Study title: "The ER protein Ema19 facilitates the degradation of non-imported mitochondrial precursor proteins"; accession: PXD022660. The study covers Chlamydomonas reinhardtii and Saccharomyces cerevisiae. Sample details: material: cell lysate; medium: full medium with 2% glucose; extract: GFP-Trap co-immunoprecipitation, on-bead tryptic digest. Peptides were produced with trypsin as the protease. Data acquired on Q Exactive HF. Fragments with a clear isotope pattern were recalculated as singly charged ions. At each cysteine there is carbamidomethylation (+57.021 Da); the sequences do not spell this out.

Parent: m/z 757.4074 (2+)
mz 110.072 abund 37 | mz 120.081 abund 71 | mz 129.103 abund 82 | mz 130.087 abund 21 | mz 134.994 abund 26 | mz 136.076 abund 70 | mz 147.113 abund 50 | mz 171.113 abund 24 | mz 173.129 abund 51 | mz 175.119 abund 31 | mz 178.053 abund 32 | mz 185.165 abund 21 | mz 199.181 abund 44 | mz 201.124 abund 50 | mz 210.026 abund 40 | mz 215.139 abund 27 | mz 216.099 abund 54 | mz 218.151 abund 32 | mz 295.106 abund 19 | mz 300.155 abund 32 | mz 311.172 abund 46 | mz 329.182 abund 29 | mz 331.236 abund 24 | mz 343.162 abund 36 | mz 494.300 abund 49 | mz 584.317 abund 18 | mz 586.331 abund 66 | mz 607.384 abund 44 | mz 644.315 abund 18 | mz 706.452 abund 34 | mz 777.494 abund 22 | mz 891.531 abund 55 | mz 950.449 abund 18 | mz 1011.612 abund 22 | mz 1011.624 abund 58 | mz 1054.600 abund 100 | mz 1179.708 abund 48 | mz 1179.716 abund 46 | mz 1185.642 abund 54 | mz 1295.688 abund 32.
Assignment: ISQMYNAVLYLAK
Reliability: 0.99
Mods: none | Monoisotopic mass: 1512.8010 Da | Backbone bonds with an ion: 11 of 12 | Organism: Saccharomyces cerevisiae | Neutral mass: 1512.800 Da
Marked peaks:
- 1054.600: y9
- 129.103: y1-H2O
- 136.076: Imm-Y
- 891.531: y8
- 216.099: int SQ
- 1185.642: y10
- 173.129: a2
- 201.124: b2
- 147.113: y1
- 494.300: y4
- 311.172: b3-H2O
- 607.384: y5
- 706.452: y6
- 218.151: y2
- 329.182: b3
- 171.113: int AV
- 331.236: y3
- 777.494: y7
- 130.087: y1-NH3